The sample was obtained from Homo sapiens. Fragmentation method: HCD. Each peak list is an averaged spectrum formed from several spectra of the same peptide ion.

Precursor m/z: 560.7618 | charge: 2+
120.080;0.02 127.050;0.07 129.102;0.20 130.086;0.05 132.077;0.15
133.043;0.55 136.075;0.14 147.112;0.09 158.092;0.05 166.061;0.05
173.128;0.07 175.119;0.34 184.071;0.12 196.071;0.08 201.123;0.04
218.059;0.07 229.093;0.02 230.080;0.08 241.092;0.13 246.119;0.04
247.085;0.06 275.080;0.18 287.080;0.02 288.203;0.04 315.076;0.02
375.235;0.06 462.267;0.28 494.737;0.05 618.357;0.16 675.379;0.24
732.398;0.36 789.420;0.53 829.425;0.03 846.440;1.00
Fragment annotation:
175.119: y1
288.203: y2
375.235: y3
462.267: y4
618.357: y6
675.379: y7
732.398: y8
789.420: y9
846.440: y10
275.080: b3
158.092: y1-NH3
494.737: y11-H2O++
247.085: a3
173.128: internal-SL-CO
201.123: internal-SL
218.059: internal-GC[Carbamidomethyl]
229.093: internal-GGGG
133.043: imm C(cam)
Candidates, best first:
#1 GGC[Carbamidomethyl]GGGGGVSSLR	confident, 99%
Modifications: carbamidomethylation on C3; Explained intensity: 76%; Cleavages seen: 9 of 12; Source protein: Keratin, type I cytoskeletal 10 (KRT10, P13645); Residues the ladder does not order: G1-C3, G8-V9